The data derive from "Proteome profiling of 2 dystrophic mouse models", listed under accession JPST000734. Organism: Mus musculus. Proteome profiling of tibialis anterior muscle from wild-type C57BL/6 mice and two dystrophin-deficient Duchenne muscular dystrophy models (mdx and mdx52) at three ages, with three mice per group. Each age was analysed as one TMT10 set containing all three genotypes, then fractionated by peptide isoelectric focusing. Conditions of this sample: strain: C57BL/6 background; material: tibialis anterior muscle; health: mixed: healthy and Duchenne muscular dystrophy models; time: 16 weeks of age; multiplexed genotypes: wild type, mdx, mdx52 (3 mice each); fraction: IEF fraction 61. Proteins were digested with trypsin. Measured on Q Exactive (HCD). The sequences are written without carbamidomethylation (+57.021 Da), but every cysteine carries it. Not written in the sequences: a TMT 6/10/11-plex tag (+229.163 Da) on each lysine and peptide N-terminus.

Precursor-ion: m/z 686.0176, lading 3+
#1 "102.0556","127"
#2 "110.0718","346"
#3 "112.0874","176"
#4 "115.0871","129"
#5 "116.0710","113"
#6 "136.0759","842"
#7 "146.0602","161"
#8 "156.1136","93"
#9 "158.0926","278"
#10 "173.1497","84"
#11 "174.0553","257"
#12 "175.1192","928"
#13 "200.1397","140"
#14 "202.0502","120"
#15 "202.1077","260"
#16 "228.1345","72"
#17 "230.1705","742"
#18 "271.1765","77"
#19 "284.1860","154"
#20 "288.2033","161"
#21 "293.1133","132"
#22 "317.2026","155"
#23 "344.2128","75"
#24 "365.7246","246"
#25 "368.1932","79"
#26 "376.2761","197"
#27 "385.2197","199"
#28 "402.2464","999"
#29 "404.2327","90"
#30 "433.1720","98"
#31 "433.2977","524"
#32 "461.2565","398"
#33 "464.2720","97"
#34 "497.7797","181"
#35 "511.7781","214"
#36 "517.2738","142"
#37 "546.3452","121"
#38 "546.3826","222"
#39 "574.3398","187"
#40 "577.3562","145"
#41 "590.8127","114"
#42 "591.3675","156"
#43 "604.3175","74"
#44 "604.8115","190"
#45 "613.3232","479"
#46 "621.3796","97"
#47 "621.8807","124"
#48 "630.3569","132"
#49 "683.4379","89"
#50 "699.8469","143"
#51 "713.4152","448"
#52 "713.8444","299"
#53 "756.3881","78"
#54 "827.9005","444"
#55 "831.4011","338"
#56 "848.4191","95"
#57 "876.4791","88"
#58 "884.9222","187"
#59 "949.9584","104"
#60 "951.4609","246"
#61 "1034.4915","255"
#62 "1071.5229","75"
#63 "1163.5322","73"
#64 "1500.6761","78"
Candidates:
#1 SSGLRYEGEW[Dioxidation]LDNLR (fairly confident)
Modified residues: dioxidation on W10 | Molecular formula: C86[13C]4H139N24[15N]O30 | Calculated mass: 2055.0224 Da | Error: +4.2 ppm | Matched intensity: 63% | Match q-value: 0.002 | Protein: Junctophilin-2 (Jph2, Q9ET78) | Organism: Mus musculus | Residues the ladder does not order: G8-E9
Peak annotations: {"E immonium": 102.06, "R-NH3 immonium": 112.09, "Y immonium": 136.08, "y1-NH3": 158.09, "y1": 175.12, "NL-CO internal": 200.14, "NL internal": 228.13, "tag ion": 230.17, "y2-NH3": 271.18, "y2": 288.20, "YE internal": 293.11, "b1": 317.20, "b5 2+": 365.72, "y3-NH3": 385.22, "y3": 402.25, "b2": 404.23, "b3": 461.26, "b7 2+": 511.78, "y4": 517.27, "a4": 546.35, "b4": 574.34, "b9 2+": 604.81, "y5": 630.36, "b5-NH3": 713.42, "b10 2+": 713.84, "b12 2+": 827.90, "y6-NH3": 831.40, "y6": 848.42, "b6-NH3": 876.48, "b13 2+": 884.92, "y8": 1034.49, "y9": 1163.53}